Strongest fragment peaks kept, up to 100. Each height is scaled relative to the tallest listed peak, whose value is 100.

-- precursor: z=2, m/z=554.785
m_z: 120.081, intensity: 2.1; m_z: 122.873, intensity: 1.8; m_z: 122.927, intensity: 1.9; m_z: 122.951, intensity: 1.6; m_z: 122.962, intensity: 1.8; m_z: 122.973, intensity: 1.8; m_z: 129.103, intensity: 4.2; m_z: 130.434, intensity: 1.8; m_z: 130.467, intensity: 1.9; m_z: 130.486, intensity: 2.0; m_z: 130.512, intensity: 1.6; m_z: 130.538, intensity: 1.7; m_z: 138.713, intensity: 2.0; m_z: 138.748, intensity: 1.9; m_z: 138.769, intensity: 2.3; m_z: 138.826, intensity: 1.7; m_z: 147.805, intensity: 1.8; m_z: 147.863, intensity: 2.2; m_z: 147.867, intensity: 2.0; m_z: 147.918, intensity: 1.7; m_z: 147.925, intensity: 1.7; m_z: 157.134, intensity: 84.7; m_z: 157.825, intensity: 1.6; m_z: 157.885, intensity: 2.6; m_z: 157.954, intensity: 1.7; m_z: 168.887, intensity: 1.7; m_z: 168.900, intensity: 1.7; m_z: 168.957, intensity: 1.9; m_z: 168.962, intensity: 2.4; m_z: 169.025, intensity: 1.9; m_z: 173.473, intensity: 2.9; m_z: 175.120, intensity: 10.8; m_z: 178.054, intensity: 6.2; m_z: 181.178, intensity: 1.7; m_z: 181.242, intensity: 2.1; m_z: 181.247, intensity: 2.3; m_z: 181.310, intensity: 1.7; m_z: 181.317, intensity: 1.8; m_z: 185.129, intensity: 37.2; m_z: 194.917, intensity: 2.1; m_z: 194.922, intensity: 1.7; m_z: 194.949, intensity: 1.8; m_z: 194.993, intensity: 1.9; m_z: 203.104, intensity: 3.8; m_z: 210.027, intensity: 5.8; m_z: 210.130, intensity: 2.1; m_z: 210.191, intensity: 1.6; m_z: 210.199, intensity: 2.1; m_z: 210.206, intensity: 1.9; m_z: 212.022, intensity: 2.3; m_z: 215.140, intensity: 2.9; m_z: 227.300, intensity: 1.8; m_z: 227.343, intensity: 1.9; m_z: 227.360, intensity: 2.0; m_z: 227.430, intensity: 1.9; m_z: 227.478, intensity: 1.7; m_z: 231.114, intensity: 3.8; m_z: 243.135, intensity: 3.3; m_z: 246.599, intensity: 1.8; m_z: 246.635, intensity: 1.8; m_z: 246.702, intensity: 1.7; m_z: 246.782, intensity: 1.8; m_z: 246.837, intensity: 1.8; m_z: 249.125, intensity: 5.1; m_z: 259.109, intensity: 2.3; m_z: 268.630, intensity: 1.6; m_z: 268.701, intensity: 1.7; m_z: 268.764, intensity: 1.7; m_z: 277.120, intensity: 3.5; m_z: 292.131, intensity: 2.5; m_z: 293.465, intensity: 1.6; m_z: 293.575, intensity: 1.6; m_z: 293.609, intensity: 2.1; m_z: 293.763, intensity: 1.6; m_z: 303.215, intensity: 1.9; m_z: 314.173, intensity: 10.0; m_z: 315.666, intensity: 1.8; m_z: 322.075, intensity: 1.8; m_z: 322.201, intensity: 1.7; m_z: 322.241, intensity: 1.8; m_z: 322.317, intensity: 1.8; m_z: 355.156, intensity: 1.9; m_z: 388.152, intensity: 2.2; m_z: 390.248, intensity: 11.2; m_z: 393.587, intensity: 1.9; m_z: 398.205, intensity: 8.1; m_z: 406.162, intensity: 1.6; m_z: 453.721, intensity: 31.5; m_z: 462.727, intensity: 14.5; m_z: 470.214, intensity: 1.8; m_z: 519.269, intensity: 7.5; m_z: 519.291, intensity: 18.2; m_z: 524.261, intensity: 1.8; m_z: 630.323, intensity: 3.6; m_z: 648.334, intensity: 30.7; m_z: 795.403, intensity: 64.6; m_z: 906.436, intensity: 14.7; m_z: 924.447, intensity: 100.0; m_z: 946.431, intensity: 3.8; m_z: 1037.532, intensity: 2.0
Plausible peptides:
- AIEFEESKR - 0.99
Modifications: none | Chemical formula: C48H77N13O17 | Theoretical neutral mass: 1107.5560 Da | Bonds covered: 8 of 8 | Organism: Kuenenia stuttgartiensis
Fragment annotation: 175.120 y1, 303.215 y2, 390.248 y3, 519.291 y4, 648.334 y5, 795.403 y6, 398.205 y6 2+, 924.447 y7, 462.727 y7 2+, 1037.532 y8, 519.269 y8 2+, 185.129 b2, 314.173 b3, 630.323 y5-H2O, 315.666 y5-H2O 2+, 906.436 y7-H2O, 453.721 y7-H2O 2+, 157.134 a2, 215.140 internal IE-CO, 243.135 internal IE, 249.125 internal EF-CO, 259.109 internal EF-H2O, 277.120 internal EF, 388.152 internal EFE-H2O, 406.162 internal EFE, 120.081 imm. F

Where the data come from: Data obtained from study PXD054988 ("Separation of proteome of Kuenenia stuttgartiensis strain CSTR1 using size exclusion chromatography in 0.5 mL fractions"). Sample organism: Candidatus Kuenenia stuttgartensis. Recorded for this sample: run type: fraction series; strain: CSTR1; material: cell extract; extract: size exclusion fraction F18 (0.5 mL); fraction: F18. Digestion of the proteins employed trypsin. The instrument in this experiment was Orbitrap Fusion; ions were fragmented by HCD.